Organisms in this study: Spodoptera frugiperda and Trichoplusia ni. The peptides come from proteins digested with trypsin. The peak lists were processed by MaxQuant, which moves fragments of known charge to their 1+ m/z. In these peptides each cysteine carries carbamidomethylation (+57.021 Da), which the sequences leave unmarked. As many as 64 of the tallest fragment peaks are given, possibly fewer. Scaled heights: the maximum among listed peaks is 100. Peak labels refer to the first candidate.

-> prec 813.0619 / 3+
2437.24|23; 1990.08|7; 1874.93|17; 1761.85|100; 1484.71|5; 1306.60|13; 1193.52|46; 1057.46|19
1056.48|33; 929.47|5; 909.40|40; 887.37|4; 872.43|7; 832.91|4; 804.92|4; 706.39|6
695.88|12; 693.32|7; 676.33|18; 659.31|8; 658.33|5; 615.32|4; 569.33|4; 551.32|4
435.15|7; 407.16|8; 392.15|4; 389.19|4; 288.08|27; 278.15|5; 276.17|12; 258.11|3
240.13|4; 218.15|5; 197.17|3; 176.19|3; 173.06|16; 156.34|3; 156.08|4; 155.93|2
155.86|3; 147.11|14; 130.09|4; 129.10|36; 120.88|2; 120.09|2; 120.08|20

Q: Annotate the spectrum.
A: 147.11 y1 +K, 278.15 y2 +M, 693.32 y6, 909.40 y8 +SE, 1056.48 y9 +F, 1193.52 y10 +H, 1306.60 y11 +L, 832.91 y15^2, 1761.85 y16 +P, 1874.93 y17 +L, 173.06 b1 +[Carbamyl]-E, 288.08 b2 +D, 435.15 b3 +F, 676.33 b5 +KL, 129.10 y1-H2O, 130.09 y1-NH3, 389.19 y3-NH3, 872.43 y16-H2O^2, 929.47 y17-NH3^2, 658.33 b5-H2O, 659.31 b5-NH3, 407.16 a3, 258.11 int. EQ, 276.17 int. FK, 569.33 int. PTGTVL, 120.08 immonium F

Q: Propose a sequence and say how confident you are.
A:
1. [Carbamyl]-EDFKLPTGTVLHFSEGTEQMK (0.90)